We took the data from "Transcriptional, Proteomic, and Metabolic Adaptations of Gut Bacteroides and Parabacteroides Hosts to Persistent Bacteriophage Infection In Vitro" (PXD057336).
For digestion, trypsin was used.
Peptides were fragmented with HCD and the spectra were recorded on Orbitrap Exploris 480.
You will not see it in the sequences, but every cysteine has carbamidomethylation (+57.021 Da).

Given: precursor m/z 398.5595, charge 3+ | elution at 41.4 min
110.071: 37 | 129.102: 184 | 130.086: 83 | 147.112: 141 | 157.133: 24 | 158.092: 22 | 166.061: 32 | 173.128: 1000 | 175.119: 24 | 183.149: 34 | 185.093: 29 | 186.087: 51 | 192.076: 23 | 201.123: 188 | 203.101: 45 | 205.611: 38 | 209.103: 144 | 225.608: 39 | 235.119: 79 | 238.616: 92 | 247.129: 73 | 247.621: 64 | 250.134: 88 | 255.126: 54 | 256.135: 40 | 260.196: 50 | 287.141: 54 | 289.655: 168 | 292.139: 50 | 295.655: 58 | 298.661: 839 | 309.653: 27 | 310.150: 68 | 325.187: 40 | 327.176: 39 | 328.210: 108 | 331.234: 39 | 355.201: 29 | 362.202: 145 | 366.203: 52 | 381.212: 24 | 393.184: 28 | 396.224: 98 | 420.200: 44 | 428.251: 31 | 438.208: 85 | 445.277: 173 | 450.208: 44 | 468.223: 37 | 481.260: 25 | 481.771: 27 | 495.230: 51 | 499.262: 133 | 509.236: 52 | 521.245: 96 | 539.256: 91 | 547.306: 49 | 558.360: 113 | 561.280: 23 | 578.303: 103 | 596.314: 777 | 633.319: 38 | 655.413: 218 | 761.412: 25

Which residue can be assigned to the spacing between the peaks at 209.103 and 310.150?
The spacing comes out at 101.047. That corresponds to threonine (T), residue mass 101.048.

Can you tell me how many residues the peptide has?
Peptide length = 11 residues.

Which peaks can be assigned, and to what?
147.112 [y1], 260.196 [y2], 331.234 [y3], 445.277 [y4], 558.360 [y5], 655.413 [y6], 328.210 [y6++], 209.103 [b2], 310.150 [b3], 438.208 [b4], 539.256 [b5], 129.102 [y1-H2O], 130.086 [y1-NH3], 428.251 [y4-NH3], 292.139 [b3-H2O], 420.200 [b4-H2O], 521.245 [b5-H2O], 309.653 [b6-H2O++], 325.187 [int. PLN], 396.224 [int. PLNA], 468.223 [int. HTQT], 110.071 [imm. H]

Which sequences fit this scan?
AHTQTPLNAIK
Reliability: 99%
Not ruled out: nothing close